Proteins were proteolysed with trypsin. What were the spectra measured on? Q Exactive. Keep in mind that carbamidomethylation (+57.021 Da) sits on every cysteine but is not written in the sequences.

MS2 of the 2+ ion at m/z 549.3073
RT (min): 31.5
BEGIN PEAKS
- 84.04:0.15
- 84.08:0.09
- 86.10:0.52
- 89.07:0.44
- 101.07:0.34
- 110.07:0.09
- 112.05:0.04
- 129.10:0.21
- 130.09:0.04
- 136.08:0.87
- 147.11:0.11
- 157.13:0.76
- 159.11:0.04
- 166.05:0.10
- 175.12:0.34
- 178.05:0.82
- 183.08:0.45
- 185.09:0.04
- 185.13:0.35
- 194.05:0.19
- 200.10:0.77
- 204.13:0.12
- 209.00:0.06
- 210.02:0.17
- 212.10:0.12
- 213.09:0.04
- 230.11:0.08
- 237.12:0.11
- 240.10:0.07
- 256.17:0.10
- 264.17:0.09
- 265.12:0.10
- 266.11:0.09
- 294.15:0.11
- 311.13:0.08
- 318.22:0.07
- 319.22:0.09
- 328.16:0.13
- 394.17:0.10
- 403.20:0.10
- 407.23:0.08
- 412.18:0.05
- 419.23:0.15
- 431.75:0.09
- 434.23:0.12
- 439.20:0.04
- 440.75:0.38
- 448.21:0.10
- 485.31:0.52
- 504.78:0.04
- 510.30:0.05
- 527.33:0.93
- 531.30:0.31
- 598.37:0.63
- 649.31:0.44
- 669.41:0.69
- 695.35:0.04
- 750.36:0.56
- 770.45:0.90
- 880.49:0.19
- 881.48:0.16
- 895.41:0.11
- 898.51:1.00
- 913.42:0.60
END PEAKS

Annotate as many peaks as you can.
84.04: imm Q-NH3
86.10: imm L/I
101.07: imm Q
175.12: y1
183.08: b2-NH3
200.10: b2
212.10: internal-QT-H2O
230.11: internal-QT
256.17: internal-LAA
264.17: y5²⁺
311.13: b3-NH3
328.16: b3
412.18: b4-NH3
440.75: y9-H2O²⁺
504.78: y10-H2O²⁺
510.30: y5-NH3
527.33: y5
598.37: y6
669.41: y7
770.45: y8
880.49: y9-H2O
881.48: y9-NH3
898.51: y9

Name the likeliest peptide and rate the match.
AQQTAAPLAAR (confident, 99%)
Further peaks fit a co-eluting peptide: ALYTTESGGAK [z=2] - y1 147.11, b2 185.13, y5 419.23, y7 649.31, y8 750.36, y9 913.42